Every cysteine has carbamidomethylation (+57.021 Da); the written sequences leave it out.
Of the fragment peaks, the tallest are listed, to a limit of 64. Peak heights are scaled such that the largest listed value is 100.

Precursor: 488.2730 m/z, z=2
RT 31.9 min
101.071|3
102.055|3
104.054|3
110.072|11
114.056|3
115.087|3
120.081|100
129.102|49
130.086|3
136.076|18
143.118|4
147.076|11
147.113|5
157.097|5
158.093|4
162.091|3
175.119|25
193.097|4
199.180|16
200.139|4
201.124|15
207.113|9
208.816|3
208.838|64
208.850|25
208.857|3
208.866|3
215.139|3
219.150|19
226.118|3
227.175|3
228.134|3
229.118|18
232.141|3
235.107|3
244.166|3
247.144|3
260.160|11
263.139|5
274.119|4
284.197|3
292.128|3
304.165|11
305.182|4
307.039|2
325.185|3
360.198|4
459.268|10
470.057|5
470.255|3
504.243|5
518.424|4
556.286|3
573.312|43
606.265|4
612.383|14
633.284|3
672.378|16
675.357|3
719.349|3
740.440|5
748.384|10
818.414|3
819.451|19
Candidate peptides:
1. GVFVNVQGR	secure
Formula: C43H70N14O12; Calculated mass: 974.5298 Da; Mass error: +1.7 ppm; Bond coverage: 7 of 8; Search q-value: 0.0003; Measured neutral mass: 974.531 Da
Peaks accounted for: 101.071 imm. Q, 120.081 imm. F, 129.102 a2+, 157.097 b2+, 158.093 y1-NH3+, 175.119 y1+, 200.139 int VQ-CO, 219.150 int VF-CO, 228.134 int VQ, 232.141 y2+, 247.144 int VF, 304.165 b3+, 360.198 y3+, 459.268 y4+, 556.286 y5-NH3+, 573.312 y5+, 672.378 y6+, 819.451 y7+

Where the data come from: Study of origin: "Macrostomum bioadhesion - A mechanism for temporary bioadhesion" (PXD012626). The material is from Macrostomum lignano. Sample conditions: strain: DV1; material: tail tissue; extract: deglycosylated. The sample was digested using trypsin. Fragment spectra were generated by HCD and measured on Q Exactive.